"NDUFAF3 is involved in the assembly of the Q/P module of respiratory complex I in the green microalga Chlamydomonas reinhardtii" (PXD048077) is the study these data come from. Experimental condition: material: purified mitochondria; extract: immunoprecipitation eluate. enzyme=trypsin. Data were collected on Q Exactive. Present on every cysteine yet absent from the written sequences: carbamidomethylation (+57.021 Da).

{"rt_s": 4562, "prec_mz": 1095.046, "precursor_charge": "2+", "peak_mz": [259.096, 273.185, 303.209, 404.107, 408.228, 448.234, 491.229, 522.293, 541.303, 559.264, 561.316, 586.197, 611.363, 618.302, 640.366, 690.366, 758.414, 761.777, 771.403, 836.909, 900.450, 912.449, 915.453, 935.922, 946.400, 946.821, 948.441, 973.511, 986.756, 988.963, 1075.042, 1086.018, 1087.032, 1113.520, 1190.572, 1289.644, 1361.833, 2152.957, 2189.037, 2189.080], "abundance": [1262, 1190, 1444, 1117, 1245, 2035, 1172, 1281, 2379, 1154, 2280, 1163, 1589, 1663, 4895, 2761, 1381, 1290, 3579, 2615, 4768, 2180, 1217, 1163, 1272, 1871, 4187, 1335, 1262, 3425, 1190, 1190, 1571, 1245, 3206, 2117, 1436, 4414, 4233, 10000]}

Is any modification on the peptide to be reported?
None to report.

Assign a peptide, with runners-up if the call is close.
VLEQGLMEVLEEEELAAMR 0.99

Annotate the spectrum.
448.234 y4
561.316 y5
640.366 b6
690.366 y6
771.403 b7
900.450 b8
915.453 y16-H2O++
948.441 y8
988.963 y17++
1190.572 y10
1289.644 y11
2189.080 precursor

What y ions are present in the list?
y4, y5, y6, y8, y10, y11 and y17.

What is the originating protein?
Flagellar radial spoke protein 3 (RSP3, P12759), residues 169 to 187.

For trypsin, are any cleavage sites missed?
None.

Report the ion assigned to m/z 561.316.
The peak at m/z 561.316 is y5: the last 5 residues (LAAMR), charge 1+.